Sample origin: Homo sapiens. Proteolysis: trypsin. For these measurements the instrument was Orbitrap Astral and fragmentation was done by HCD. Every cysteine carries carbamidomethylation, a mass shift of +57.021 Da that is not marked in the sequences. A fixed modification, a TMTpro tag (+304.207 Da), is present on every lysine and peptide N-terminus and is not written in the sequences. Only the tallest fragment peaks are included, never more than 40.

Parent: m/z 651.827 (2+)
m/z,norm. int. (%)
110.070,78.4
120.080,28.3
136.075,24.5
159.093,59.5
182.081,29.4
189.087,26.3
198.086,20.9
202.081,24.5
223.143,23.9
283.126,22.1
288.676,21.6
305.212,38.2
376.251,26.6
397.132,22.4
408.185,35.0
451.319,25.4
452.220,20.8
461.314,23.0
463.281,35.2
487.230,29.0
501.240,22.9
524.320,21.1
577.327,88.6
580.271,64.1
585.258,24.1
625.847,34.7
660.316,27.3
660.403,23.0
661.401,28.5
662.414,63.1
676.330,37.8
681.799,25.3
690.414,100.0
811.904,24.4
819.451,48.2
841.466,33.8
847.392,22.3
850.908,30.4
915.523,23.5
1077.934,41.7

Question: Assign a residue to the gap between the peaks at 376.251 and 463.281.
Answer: Gap 87.030: serine (S), residue mass 87.032.

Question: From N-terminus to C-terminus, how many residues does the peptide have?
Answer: The peptide has 9 residues.

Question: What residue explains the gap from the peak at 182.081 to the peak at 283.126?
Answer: The residue mass of threonine (T) is 101.048, which matches the gap of 101.045.

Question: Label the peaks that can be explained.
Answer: y1 +Y = 182.081; y2 +T = 283.126; b1 +A = 376.251; b2 +S = 463.281; b3 +N = 577.327; b4 +L = 690.414; b5 +E = 819.451; a4 = 662.414; imm(Y) = 136.075; intact tag = 305.212

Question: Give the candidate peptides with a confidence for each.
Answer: ASNLENSTY
Match confidence: 0.99